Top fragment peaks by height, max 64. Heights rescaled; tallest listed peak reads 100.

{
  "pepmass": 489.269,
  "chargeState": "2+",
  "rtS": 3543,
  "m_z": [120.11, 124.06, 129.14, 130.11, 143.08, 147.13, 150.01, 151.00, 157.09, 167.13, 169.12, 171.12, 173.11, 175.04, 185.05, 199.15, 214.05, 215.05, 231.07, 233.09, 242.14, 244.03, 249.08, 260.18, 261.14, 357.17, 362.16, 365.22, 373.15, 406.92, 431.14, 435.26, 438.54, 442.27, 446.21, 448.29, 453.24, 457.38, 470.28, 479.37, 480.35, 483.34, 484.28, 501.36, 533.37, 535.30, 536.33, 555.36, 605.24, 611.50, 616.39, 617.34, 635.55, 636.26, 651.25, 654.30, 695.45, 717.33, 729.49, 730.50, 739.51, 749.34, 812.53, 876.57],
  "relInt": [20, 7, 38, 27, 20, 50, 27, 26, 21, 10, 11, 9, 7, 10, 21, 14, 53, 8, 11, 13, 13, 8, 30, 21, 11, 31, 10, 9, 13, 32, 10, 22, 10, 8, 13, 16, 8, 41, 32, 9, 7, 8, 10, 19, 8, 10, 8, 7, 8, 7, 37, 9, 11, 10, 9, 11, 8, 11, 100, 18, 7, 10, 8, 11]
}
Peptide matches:
1. TM[Oxidation]LDQLLK | 0.99
Modifications: oxidation on M2 | Elemental formula: C42H76N10O14S | Intensity explained: 36% | Bonds covered: 7 of 7 | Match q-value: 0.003
Ions assigned: y1-H2O 129.14 | y1 147.13 | b2-H2O 231.07 | b2 249.08 | y2 260.18 | b3 362.16 | y6++ 365.22 | y3 373.15 | y4-H2O 483.34 | y4-NH3 484.28 | y4 501.36 | b5 605.24 | y5 616.39 | y5 13C 617.34 | y6 729.49 | y6 13C 730.50 | y7 876.57

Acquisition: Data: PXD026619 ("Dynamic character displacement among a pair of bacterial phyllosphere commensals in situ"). Organisms in this study: Rhizobium sp. Leaf68 and Sphingomonas sp. Leaf257. Proteins were cut into peptides with trypsin. Spectra from Orbitrap Fusion, fragmentation method HCD. Expect fragment mass errors of up to 0.5 m/z.